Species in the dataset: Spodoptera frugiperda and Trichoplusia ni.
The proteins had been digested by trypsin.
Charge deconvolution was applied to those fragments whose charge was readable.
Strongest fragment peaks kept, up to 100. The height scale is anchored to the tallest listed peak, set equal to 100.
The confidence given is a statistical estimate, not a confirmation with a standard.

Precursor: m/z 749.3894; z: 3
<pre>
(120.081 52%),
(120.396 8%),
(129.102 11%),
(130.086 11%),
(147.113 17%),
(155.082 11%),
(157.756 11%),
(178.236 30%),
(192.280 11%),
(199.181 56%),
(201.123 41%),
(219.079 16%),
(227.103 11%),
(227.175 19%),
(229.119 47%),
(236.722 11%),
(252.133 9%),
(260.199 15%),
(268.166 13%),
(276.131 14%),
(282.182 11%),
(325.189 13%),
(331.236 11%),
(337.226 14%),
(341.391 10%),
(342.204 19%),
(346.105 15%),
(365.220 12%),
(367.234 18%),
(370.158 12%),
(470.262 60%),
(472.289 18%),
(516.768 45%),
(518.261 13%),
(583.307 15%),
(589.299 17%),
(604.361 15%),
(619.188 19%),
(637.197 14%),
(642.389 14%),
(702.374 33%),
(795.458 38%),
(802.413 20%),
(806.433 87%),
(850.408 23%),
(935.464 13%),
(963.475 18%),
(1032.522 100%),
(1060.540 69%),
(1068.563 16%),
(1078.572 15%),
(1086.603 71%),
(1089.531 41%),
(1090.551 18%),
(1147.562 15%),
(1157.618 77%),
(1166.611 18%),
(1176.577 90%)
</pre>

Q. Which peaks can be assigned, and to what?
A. [(147.113, "y_1 +K"), (260.199, "y_2 +L"), (331.236, "y_3 +A"), (604.361, "y_6 +SSV"), (806.433, "y_8 +SD"), (935.464, "y_9 +E"), (1032.522, "y_10 +P"), (516.768, "y_10²⁺"), (1089.531, "y_11 +G"), (1176.577, "y_12 +S"), (227.175, "b_2 +IL"), (342.204, "b_3 +D"), (583.307, "b_6 +SPG"), (795.458, "b_8 +IV"), (1157.618, "b_11 +FQS"), (129.102, "y_1-H2O"), (130.086, "y_1-NH3"), (702.374, "y_7-NH3"), (199.181, "a_2"), (155.082, "int PG"), (201.123, "int LD-CO"), (227.103, "int PE"), (229.119, "int LD"), (268.166, "int PGI"), (367.234, "int PGIV"), (120.081, "immonium F")]

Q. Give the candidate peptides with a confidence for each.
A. ILDSPGIVFQSGPESDSSVALK (firm, 99%)